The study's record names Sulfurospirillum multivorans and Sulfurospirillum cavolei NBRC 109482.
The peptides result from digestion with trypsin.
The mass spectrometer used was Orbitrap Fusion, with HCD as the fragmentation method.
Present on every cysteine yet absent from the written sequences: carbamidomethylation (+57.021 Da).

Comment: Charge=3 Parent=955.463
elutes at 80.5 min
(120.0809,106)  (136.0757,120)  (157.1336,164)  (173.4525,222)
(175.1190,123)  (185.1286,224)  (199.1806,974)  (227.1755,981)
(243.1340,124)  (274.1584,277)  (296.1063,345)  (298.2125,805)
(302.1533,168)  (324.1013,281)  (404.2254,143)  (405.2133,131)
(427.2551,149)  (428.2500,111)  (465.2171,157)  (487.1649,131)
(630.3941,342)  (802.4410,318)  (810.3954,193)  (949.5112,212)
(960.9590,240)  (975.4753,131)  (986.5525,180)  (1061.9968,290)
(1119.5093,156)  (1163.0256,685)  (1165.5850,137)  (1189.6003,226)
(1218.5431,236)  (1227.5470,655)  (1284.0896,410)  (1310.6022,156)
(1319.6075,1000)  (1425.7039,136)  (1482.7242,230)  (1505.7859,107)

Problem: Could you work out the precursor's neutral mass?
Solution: The value is 2863.367 Da, the product of (m/z − 1.00728) and 3.

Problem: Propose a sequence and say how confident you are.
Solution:
1) ILALESDW(+15.99)SVDHGPYSEFGDLLTQR | 0.90

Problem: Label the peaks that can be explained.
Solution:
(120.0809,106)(imm(F))  (136.0757,120)(imm(Y))  (157.1336,164)(LA-CO internal)  (173.4525,222)(unknown)
(175.1190,123)(y1+)  (185.1286,224)(LA internal)  (199.1806,974)(a2+)  (227.1755,981)(b2+)
(243.1340,124)(LE internal)  (274.1584,277)(unknown)  (296.1063,345)(unknown)  (298.2125,805)(b3+)
(302.1533,168)(unknown)  (324.1013,281)(unknown)  (404.2254,143)(y3+)  (405.2133,131)(unknown)
(427.2551,149)(LALE internal)  (428.2500,111)(unknown)  (465.2171,157)(unknown)  (487.1649,131)(unknown)
(630.3941,342)(y5+)  (802.4410,318)(y7+)  (810.3954,193)(y14++)  (949.5112,212)(y8+)
(960.9590,240)(y17++)  (975.4753,131)(unknown)  (986.5525,180)(unknown)  (1061.9968,290)(y18++)
(1119.5093,156)(y19++)  (1163.0256,685)(y20++)  (1165.5850,137)(y10+)  (1189.6003,226)(unknown)
(1218.5431,236)(y21-H2O++)  (1227.5470,655)(y21++)  (1284.0896,410)(y22++)  (1310.6022,156)(y23-H2O++)
(1319.6075,1000)(y23++)  (1425.7039,136)(y12+)  (1482.7242,230)(y13+)  (1505.7859,107)(unknown)

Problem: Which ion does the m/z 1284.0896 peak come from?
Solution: Ion: y22++. m/z: 1284.0896. Corresponds to the last 22 residues (LESDWSVDHGPYSEFGDLLTQR), charge 2+.

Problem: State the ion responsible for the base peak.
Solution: You are looking at y23++ at m/z 1319.6075, which corresponds to the last 23 residues (ALESDWSVDHGPYSEFGDLLTQR), charge 2+.

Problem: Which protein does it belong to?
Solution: Aldehyde oxidoreductase (SMUL_2101, A0AA86AMD8, Sulfurospirillum multivorans), residues 476 to 500.

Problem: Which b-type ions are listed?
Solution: b2 and b3.